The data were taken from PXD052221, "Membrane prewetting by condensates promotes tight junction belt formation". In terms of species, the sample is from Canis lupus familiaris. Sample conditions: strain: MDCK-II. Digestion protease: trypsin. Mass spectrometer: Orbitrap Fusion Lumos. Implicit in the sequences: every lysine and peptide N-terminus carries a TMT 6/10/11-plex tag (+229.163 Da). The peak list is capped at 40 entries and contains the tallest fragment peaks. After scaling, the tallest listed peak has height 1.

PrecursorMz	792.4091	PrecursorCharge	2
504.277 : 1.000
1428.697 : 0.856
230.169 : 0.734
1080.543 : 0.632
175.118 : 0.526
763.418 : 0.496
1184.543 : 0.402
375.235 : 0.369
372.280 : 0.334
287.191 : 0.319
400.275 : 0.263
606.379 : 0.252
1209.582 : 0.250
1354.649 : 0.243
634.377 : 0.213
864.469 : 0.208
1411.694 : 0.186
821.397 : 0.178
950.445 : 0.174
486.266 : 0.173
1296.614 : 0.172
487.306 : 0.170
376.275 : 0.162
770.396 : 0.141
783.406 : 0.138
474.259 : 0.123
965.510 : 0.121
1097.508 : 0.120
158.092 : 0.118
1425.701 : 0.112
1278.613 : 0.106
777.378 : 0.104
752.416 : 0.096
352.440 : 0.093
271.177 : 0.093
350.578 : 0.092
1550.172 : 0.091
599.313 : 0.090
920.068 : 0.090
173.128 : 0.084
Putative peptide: GLSFETTDESLR, high, 99%
Precursor error: -0.3 ppm; Cleavages seen: 11 of 11; Neutral mass: 1582.804 Da; Order taken from the database: none
Ions assigned: 158.09 = y(1)-NH3, 175.12 = y(1), 230.17 = cleaved tag, 271.18 = y(2)-NH3, 287.19 = b(1), 372.28 = a(2), 375.24 = y(3), 400.28 = b(2), 486.27 = y(4)-H2O, 487.31 = b(3), 504.28 = y(4), 606.38 = a(4), 634.38 = b(4), 763.42 = b(5), 783.41 = precursor-H2O^2, 821.40 = y(7), 864.47 = b(6), 950.45 = y(8), 965.51 = b(7), 1080.54 = b(8), 1097.51 = y(9), 1184.54 = y(10), 1209.58 = b(9), 1278.61 = b(10)-H2O, 1296.61 = b(10)